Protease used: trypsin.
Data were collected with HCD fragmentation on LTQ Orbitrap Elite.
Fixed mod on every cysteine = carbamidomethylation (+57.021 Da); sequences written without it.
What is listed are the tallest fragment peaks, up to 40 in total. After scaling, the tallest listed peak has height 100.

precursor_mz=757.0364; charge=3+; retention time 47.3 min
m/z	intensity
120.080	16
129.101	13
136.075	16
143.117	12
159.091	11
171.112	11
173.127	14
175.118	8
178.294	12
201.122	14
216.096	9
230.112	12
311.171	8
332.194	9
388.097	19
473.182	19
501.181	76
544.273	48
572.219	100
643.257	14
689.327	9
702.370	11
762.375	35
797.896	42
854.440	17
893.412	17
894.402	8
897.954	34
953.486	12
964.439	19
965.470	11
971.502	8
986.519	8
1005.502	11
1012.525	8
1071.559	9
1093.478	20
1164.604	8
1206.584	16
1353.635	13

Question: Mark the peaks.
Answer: y5 at 544.273; y15^2 at 797.896; y14^2 at 762.375; y17^2 at 897.954; y10 at 1093.478; y9 at 964.439; y16^2 at 854.440; y8 at 893.412; F immonium at 120.080; y11 at 1206.584; y2-17 at 201.122; y12 at 1353.635; y1-18 at 129.101; int GL-28 at 143.117; int GL at 171.112; y19^2 at 1005.502; y3 at 332.194; int SQ at 216.096

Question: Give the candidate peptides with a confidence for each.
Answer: AGMSQSLAGLFLEAHPDPDNAK [very high, 99%]

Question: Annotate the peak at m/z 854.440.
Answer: The signal at m/z 854.440 is annotated y16^2: the last 16 residues (LAGLFLEAHPDPDNAK), charge 2+.